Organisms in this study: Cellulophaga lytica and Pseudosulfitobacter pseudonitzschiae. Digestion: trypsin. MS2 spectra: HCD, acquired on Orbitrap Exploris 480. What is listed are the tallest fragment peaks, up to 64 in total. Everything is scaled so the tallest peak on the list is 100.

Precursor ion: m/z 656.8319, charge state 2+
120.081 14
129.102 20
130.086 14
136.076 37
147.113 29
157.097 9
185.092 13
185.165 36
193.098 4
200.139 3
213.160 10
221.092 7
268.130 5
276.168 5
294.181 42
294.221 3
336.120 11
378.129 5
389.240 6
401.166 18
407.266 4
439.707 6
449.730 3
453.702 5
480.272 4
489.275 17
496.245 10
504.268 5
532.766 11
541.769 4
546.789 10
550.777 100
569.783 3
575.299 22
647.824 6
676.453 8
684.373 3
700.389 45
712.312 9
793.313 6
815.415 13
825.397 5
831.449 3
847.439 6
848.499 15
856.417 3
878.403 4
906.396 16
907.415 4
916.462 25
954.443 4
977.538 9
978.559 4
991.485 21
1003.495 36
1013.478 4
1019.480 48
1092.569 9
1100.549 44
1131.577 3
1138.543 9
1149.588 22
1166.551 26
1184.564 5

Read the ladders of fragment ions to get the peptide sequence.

Precursor neutral mass is 1311.649 Da (m/z 656.8319, charge state 2+).

In the y series, reading runs from the C-terminus and begins at water plus a proton (19.018):
y1 147.113: +128.095 = K
y2 294.181: +147.068 = F
y3 407.266: +113.085 = L/I
y5 676.453: +269.187 = a gap that may be L/I + R (this step gives no order)
y7 848.499: +172.046 = a gap that may be D + G (this step gives no order)
y8 977.538: +129.039 = E
y9 1092.569: +115.031 = D
y10 1149.588: +57.019 = G
Last y ion to MH+: 163.07 = Y

b ladder from the N-terminus, baseline proton = 1.007:
b2 221.092: +220.085 = a gap that may be G + Y (this step gives no order)
b3 336.120: +115.028 = D
b? 793.313: +457.193 = a stretch of undetermined residues
b? 906.396: +113.083 = L/I
b? 1019.480: +113.084 = L/I
b? 1166.551: +147.071 = F
Taking water and the last b ion from MH+ leaves 128.09 = K

Across the two ladders, b 793.313 to the complement of y 676.453: 156.10 = R

The steps fix YGDE[172.046]RLLFK, where a mass stands for residues that they leave open. Leu and Ile weigh the same, so both are written L.

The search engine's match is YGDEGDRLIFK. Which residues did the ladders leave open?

The gap of 172.046 is GD, calculated 172.048.
Peptide mass: 1311.646 Da (calculated).

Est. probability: 99%
Fragment ions: 120.081 is imm(F), 129.102 is y1-H2O, 130.086 is y1-NH3, 136.076 is imm(Y), 147.113 is y1, 193.098 is a2, 221.092 is b2, 294.181 is y2, 336.120 is b3, 407.266 is y3, 453.702 is b8++, 480.272 is y8-H2O++, 489.275 is y8++, 546.789 is y9++, 575.299 is y10++, 647.824 is prec-H2O++, 676.453 is y5, 793.313 is b7, 848.499 is y7, 878.403 is a8, 906.396 is b8, 977.538 is y8, 991.485 is a9, 1019.480 is b9, 1092.569 is y9, 1131.577 is y10-H2O, 1149.588 is y10, 1166.551 is b10
Probable co-eluting peptide: VIPSTDPVDLEK, 2+, precursor 656.85. Ions: 213.160 is b2, 389.240 is y3, 504.268 is y4, 700.389 is y6, 815.415 is y7, 916.462 is y8, 1003.495 is y9, 1100.549 is y10